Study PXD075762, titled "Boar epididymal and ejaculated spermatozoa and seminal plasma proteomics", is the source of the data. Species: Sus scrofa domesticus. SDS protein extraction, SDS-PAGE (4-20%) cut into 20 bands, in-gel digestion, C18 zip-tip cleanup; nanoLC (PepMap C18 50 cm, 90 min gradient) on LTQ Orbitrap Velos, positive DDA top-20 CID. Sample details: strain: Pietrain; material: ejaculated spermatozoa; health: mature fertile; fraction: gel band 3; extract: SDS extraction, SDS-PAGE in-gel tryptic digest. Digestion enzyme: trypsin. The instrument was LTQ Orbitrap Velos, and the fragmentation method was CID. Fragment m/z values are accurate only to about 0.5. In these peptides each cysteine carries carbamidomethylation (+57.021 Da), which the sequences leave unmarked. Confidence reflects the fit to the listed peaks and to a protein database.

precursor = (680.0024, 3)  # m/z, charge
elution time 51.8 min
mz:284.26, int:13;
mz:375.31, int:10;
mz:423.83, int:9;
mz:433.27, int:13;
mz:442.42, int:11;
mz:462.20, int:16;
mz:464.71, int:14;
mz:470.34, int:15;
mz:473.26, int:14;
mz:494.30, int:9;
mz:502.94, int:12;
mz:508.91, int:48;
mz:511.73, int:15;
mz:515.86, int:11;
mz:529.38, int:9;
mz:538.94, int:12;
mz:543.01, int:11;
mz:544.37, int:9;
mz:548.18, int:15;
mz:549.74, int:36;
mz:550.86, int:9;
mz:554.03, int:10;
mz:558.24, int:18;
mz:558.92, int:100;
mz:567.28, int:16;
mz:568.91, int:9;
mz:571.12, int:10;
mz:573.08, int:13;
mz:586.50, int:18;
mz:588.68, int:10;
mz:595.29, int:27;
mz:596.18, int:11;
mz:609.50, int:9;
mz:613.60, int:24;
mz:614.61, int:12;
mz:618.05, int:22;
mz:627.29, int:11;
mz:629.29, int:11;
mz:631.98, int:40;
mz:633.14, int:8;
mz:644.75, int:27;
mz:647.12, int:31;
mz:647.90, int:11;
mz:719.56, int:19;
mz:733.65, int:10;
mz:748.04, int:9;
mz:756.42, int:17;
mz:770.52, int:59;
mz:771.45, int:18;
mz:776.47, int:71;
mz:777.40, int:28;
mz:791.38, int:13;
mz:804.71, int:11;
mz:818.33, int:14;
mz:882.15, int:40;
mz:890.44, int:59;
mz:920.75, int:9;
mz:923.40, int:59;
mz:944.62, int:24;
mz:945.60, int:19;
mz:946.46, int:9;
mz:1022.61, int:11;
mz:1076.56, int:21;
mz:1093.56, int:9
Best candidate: QNRFDGQVAVFGSDLQEK
Confidence: 0.99
Lower-ranked matches: nothing close
Modified residues: none | Chemical formula: C88H136N26O30 | Theoretical neutral mass: 2036.9916 Da | Precursor mass error: -3.0 ppm | Bonds covered: 7 of 17 | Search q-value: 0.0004 | Source protein: Ubiquitin-like modifier-activating enzyme 1 (UBA1, A0A0B8RZ10) | Protein's organism: Sus scrofa | Order taken from the database: Q1-Q7, S13-Q16, E17-K18
Annotation:
719.56,y6
776.47,y7
923.40,y8
1022.61,y9
1093.56,y10
423.83,b7^2+
473.26,b8^2+
508.91,b9^2+
631.98,b11^2+
882.15,b16^2+
529.38,b4-NH3
777.40,y7 iso1